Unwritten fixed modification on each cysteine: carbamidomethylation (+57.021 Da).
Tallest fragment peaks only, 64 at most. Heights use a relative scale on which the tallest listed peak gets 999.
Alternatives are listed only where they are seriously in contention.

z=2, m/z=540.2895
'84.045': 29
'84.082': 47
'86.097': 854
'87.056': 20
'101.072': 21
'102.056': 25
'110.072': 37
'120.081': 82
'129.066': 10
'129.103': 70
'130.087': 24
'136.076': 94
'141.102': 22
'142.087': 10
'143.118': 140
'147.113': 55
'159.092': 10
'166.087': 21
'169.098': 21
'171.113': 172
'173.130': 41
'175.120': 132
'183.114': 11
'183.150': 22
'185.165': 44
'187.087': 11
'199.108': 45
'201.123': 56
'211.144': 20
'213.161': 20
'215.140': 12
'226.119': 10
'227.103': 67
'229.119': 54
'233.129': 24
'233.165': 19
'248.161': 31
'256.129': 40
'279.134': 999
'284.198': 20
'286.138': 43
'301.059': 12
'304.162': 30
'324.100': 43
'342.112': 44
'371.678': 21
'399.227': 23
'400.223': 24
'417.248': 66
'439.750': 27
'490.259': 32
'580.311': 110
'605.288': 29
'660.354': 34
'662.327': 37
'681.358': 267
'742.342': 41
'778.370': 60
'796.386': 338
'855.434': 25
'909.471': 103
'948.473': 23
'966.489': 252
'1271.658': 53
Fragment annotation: y1 +R (175.120) | y2 +E (304.162) | y3 +L (417.248) | y4 +Y (580.311) | y5 +T (681.358) | y6 +D (796.386) | y7 +L (909.471) | y8 +G (966.489) | b2 +LG (171.113) | b3 +L (284.198) | b4 +D (399.227) | y3-NH3 (400.223) | y6-H2O (778.370) | y8-H2O (948.473) | a2 (143.118) | int. LD-CO (201.123) | int. LD (229.119) | int. GLD (286.138) | imm E-H2O (84.045) | imm L/I (86.097) | imm E (102.056) | imm Y (136.076)
Best match: LGLDTYLER (prob. 0.99)
Elemental formula: C48H78N12O16 | Monoisotopic mass: 1078.5659 Da | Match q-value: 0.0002 | Protein match: Ankyrin repeat protein (SMACR_04900, A0A8S8ZRJ0) | Organism: Sordaria macrospora | Measured neutral mass: 1078.564 Da

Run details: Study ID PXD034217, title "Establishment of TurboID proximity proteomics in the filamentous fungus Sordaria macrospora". Sample origin: Sordaria macrospora. Conditions of this sample: material: mycelium; medium: Sordaria Westergaard's medium with 50 nM biotin and 40 mg/L arginine; time: 4 days growth; treatment: biotin boost 10 µM, 30 min; extract: biotin affinity purification (Strep-Tactin). The proteins were cleaved with trypsin. Tandem mass spectra were obtained on Q Exactive HF. Fragment peaks have been charge-reduced to 1+ wherever their charge could be determined.